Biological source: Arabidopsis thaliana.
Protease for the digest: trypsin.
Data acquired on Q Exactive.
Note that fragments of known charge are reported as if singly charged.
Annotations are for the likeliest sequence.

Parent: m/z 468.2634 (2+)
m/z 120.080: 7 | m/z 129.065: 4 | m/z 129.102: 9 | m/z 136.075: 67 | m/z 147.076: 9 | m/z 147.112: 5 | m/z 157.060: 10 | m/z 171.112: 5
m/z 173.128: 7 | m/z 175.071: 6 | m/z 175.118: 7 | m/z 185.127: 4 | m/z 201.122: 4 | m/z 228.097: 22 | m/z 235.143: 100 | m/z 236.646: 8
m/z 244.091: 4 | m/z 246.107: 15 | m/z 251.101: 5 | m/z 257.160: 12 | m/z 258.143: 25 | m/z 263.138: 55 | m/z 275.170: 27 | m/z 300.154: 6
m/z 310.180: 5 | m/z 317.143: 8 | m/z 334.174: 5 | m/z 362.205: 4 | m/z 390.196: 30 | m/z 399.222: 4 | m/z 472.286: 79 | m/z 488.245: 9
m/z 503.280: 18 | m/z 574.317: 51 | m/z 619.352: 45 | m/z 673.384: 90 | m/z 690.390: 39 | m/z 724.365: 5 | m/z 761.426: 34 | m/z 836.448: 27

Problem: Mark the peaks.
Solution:
  147.112 y1
  275.170 y2
  390.196 y3
  503.280 y4
  574.317 y5
  673.384 y6
  836.448 y7
  263.138 b2
  362.205 b3
  129.102 y1-H2O
  257.160 y2-H2O
  258.143 y2-NH3
  235.143 a2
  171.112 int. VA
  185.127 int. AI
  244.091 int. DQ
  300.154 int. AID
  334.174 int. YVA
  399.222 int. VAID
  136.075 Y immonium

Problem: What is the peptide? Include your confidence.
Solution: VYVAIDQK (confidence 99%)

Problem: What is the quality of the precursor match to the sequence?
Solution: -0.1 ppm, based on a calculated m/z of 468.2635.

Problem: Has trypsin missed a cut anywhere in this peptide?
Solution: Count: 0.

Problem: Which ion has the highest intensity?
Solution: The m/z 235.143 peak is a2, meaning the first 2 residues (VY), charge 1+, minus CO.

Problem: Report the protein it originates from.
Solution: Eukaryotic translation initiation factor 3 subunit G (AT9943_LOCUS10712, A0A7G2EKT1), residues 487 to 494; number of other genes with the same peptide: 5.